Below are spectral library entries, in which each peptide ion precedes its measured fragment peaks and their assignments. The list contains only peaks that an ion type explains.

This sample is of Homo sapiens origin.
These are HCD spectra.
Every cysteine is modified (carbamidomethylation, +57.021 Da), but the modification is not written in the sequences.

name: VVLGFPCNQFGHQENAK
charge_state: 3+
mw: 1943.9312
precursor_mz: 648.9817
mzs: [147.112,171.112,171.148,185.164,199.143,213.159,218.149,230.095,258.089,270.180,315.165,318.179,332.191,369.249,372.133,417.246,461.233,500.191,572.265,586.773,589.291,647.256,658.277,666.788,706.315,706.804,715.314,726.351,780.337,783.369,788.846,808.846,817.359,865.381,873.899,930.437,1041.467,1058.499,1172.539,1332.563,1412.603,1429.623]
intensities: [478,381,6714,546,3750,398,455,698,1274,448,144,489,600,319,413,162,614,598,159,437,784,303,297,1106,579,1772,10000,677,350,1310,929,296,1108,299,1040,1169,379,306,997,619,159,1182]
label: ["y1","int. LG","a2","int. VL-CO","b2","int. VL","y2","int. PC-CO","int. PC","int. VLG","y3-NH3","int. LGF","y3","b4","int. PCN","int. VLGF","y4","int. PCNQ","y5-NH3","y10++","y5","int. PCNQF","y11-NH3++","y11++","y12-H2O++","y12-NH3++","y12++","y6","y13-NH3++","y7","y13++","y14-NH3++","y14++","y15-NH3++","y15++","y8","y9-NH3","y9","y10","y11","y12-NH3","y12"]
Confidence in the match: near certain

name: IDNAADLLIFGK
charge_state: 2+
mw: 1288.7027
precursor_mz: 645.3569
mzs: [120.081,129.102,130.086,147.113,158.093,186.087,201.124,204.134,229.118,230.078,300.155,301.114,342.203,343.160,351.202,372.153,413.240,414.199,464.287,468.212,577.373,583.237,690.456,696.320,713.338,805.483,876.518,947.549,1061.598,1176.624]
intensities: [9188,3931,1601,3386,2755,1895,5422,4857,7261,2432,1656,1790,1529,3855,10000,1333,1653,1224,4960,1310,2498,1174,2635,1574,2520,5350,8607,2548,2820,4447]
label: ["imm F","y1-H2O","y1-NH3","y1","int. NA-CO","int. NA","a2","y2","b2","int. DN","int. ADL","int. DNA","int. DLL","b3","y3","int. DNAA","int. ADLL","b4","y4","b5-NH3","y5","b6-NH3","y6","b7-NH3","b7","y7","y8","y9","y10","y11"]
Confidence in the match: near certain

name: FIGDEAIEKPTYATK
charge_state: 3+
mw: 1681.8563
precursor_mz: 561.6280
mzs: [102.056,120.082,129.103,130.087,136.077,147.114,173.057,201.088,215.140,233.166,243.135,248.162,261.161,265.120,302.100,319.199,373.138,625.838,662.354,680.365,711.863,768.404,808.460,919.495,937.504,1050.588,1121.623]
intensities: [589,10000,1494,576,2213,1334,920,682,515,5347,518,748,455,1677,1200,432,1682,504,345,2104,2793,487,907,330,1555,918,355]
label: ["imm E","imm F","y1-H2O","y1-NH3","imm Y","y1","int. GD","int. EA","int. IE-CO","a2","int. IE","y2","b2","int. TY","int. GDE","y3","int. GDEA","y11++","y6-H2O","y6","y13++","y14++","y7","y8-H2O","y8","y9","y10"]
Confidence in the match: near certain

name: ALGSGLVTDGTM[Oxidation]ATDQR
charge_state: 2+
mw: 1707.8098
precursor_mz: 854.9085
mzs: [157.133,175.118,185.128,242.150,258.144,285.166,286.150,303.177,311.169,315.166,358.207,368.191,386.200,418.204,471.292,481.275,499.290,519.252,570.360,580.344,590.285,598.357,737.324,831.397,895.397,1010.425,1047.467,1093.448,1111.462,1146.537,1210.527]
intensities: [1669,582,1293,654,592,356,640,10000,501,652,1227,1587,1746,734,2046,3052,545,616,577,1653,1708,456,703,3279,2991,2296,6719,1113,6860,3242,3333]
label: ["a2","y1","b2","b3","int. LGS","y2-H2O","y2-NH3","y2","b4-H2O","int. LGSG","a5","b5-H2O","b5","y3","a6","b6-H2O","b6","y4","a7","b7-H2O","y5","b7","y6","y8-CH4SO","y8","y9","y10-CH4SO","y10-H2O","y10","y11-CH4SO","y11"]
Confidence in the match: near certain